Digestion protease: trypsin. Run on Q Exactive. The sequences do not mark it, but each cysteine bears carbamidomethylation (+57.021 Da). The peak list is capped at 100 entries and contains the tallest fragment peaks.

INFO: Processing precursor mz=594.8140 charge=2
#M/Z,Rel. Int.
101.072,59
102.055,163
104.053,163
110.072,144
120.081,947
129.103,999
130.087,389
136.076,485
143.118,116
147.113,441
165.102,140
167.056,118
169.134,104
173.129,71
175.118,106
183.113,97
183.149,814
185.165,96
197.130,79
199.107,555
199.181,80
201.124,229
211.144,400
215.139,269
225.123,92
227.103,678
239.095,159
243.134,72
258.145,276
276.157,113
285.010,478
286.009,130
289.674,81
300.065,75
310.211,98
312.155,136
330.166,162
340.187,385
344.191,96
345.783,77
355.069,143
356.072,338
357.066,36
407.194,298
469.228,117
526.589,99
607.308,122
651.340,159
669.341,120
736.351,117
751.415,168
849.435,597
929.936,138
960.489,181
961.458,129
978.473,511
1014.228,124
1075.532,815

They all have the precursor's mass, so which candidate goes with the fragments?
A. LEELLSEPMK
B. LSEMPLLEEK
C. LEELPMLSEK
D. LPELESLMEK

D fits best.

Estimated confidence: secure, 99%
Labelled peaks: y1 147.113; y2 276.157; y3 407.194; y5 607.308; y6 736.351; y7 849.435; y8 978.473; y9 1075.532; b2 211.144; b3 340.187; b6 669.341; y1-H2O 129.103; y1-NH3 130.087; y2-H2O 258.145; y8-NH3 961.458; b6-H2O 651.340; a2 183.149; SL-CO internal 173.129; SL-H2O internal 183.113; PE-CO internal 199.107; SL internal 201.124; EL-CO internal 215.139; EL-H2O internal 225.123; PE internal 227.103; EL internal 243.134; LES-H2O internal 312.155; LES internal 330.166; PELE internal 469.228; imm E 102.055; imm M 104.053